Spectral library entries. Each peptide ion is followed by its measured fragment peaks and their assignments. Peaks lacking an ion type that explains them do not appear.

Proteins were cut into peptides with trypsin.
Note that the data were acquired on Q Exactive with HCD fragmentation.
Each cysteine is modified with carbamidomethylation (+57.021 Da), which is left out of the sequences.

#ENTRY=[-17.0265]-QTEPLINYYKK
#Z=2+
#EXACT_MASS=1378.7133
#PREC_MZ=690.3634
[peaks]
	129.102 -- 100 (y1-H2O)
	130.087 -- 30 (y1-NH3)
	136.076 -- 63 (imm(Y))
	147.113 -- 48 (y1)
	185.092 -- 18 (a2)
	195.076 -- 10 (b2-H2O)
	275.208 -- 20 (y2)
	438.272 -- 22 (y3)
	439.182 -- 25 (b4)
	441.177 -- 9 (int NYY)
	519.804 -- 18 (y8^2+)
	552.271 -- 10 (b5)
	601.332 -- 23 (y4)
	715.375 -- 39 (y5)
	828.459 -- 34 (y6)
	941.547 -- 22 (y7)
	1038.600 -- 28 (y8)
Estimated confidence: 0.99

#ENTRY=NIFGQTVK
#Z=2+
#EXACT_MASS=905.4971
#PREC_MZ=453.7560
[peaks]
	120.081 -- 100 (imm(F))
	129.103 -- 63 (y1-H2O)
	130.087 -- 22 (y1-NH3)
	147.113 -- 28 (y1)
	200.140 -- 83 (a2)
	205.097 -- 5 (int FG)
	228.135 -- 8 (b2)
	246.182 -- 8 (y2)
	333.158 -- 6 (int FGQ)
	347.230 -- 9 (y3)
	434.205 -- 5 (int FGQT)
	458.257 -- 4 (y4-NH3)
	532.309 -- 27 (y5)
	679.379 -- 40 (y6)
Estimated confidence: 0.95

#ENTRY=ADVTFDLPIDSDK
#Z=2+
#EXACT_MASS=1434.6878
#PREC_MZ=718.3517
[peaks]
	120.081 -- 14 (imm(F))
	129.103 -- 7 (y1-H2O)
	130.086 -- 3 (y1-NH3)
	147.113 -- 7 (y1)
	159.077 -- 7 (a2)
	173.129 -- 6 (int VT-CO)
	183.113 -- 6 (int VT-H2O)
	183.150 -- 10 (int LP-CO)
	187.072 -- 14 (b2)
	187.108 -- 6 (int DV-CO)
	201.124 -- 19 (int VT)
	211.145 -- 7 (int LP)
	215.103 -- 2 (int DV)
	221.129 -- 15 (int TF-CO)
	231.113 -- 3 (int TF-H2O)
	235.107 -- 2 (int FD-CO)
	249.124 -- 6 (int TF)
	258.146 -- 4 (a3)
	262.140 -- 5 (y2)
	263.102 -- 5 (int FD)
	268.130 -- 2 (b3-H2O)
	286.140 -- 14 (b3)
	298.140 -- 6 (int DVT-H2O)
	316.150 -- 6 (int DVT)
	326.171 -- 20 (int DLP)
	346.139 -- 2 (int TFD-H2O)
	349.172 -- 18 (y3)
	364.150 -- 20 (int TFD)
	369.178 -- 15 (b4-H2O)
	376.187 -- 2 (int FDL)
	387.188 -- 11 (b4)
	413.204 -- 5 (int PIDS)
	439.255 -- 2 (int DLPI)
	446.191 -- 2 (y4-H2O)
	464.199 -- 23 (y4)
	516.247 -- 2 (b5-H2O)
	528.230 -- 17 (int PIDSD)
	577.281 -- 5 (y5)
	656.327 -- 9 (y6-H2O)
	674.336 -- 100 (y6)
	769.406 -- 2 (y7-H2O)
	787.420 -- 20 (y7)
	902.446 -- 22 (y8)
	1049.514 -- 22 (y9)
	1150.563 -- 16 (y10)
Estimated confidence: 0.99

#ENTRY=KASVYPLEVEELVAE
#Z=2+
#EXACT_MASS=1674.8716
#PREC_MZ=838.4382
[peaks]
	130.050 -- 14 (y1-H2O)
	136.076 -- 73 (imm(Y))
	148.060 -- 48 (y1)
	183.113 -- 15 (b2-NH3)
	200.139 -- 14 (b2)
	201.087 -- 33 (y2-H2O)
	219.098 -- 64 (y2)
	240.134 -- 19 (int ASV-H2O)
	258.144 -- 14 (int ASV)
	340.187 -- 49 (int PLE)
	358.160 -- 20 (int EVE)
	374.208 -- 38 (int YPL)
	386.240 -- 23 (b4)
	439.255 -- 16 (int PLEV)
	471.243 -- 13 (int LEVE)
	549.303 -- 62 (b5)
	558.797 -- 14 (b10^2+)
	568.294 -- 25 (int PLEVE)
	623.322 -- 13 (b11^2+)
	697.340 -- 41 (int PLEVEE)
	759.438 -- 23 (b7)
	888.479 -- 68 (b8)
	987.550 -- 57 (b9)
	1116.596 -- 35 (b10)
	1245.632 -- 100 (b11)
	1358.718 -- 25 (b12)
Estimated confidence: 0.90